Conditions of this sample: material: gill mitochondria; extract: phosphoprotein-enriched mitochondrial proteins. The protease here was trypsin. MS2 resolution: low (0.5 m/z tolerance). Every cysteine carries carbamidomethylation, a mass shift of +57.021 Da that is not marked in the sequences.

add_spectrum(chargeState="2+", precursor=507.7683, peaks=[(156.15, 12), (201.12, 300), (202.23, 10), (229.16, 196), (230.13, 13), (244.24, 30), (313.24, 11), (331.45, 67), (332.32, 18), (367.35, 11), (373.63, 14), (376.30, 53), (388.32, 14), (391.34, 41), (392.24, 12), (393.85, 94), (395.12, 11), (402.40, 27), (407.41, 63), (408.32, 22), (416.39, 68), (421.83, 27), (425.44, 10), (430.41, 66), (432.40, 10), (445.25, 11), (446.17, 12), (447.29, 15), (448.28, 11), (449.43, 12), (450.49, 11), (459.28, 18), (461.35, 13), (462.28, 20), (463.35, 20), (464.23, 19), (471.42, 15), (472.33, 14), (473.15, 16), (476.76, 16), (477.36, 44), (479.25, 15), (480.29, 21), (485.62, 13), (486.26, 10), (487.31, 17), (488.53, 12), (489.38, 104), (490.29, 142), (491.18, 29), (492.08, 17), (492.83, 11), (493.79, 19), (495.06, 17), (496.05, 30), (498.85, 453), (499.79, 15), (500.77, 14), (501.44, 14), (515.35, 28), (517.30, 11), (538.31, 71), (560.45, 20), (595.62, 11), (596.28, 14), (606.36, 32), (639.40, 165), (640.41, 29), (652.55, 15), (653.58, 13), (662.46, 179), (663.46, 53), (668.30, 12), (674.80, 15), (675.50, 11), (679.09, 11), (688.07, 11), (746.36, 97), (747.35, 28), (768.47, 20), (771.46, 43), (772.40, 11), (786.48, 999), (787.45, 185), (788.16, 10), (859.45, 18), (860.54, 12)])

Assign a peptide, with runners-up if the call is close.
DIFTFFPK (prob. 0.99)

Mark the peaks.
786.48 -> y6 | 498.85 -> precursor-H2O++ | 201.12 -> a2 | 229.16 -> b2 | 787.45 -> y6 iso1 | 639.40 -> y5 | 393.85 -> y6++ | 538.31 -> y4 | 376.30 -> b3 | 477.36 -> b4 | 771.46 -> b6 | 391.34 -> y3 | 606.36 -> b5-H2O | 244.24 -> y2 | 640.41 -> y5 iso1 | 392.24 -> y3 iso1 | 772.40 -> b6 iso1

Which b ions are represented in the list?
b2, b3, b4 and b6.

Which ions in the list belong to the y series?
y2, y3, y4, y5 and y6.

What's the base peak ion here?
The peak at m/z 786.48 comes from y6, that is, the last 6 residues (FTFFPK), charge 1+.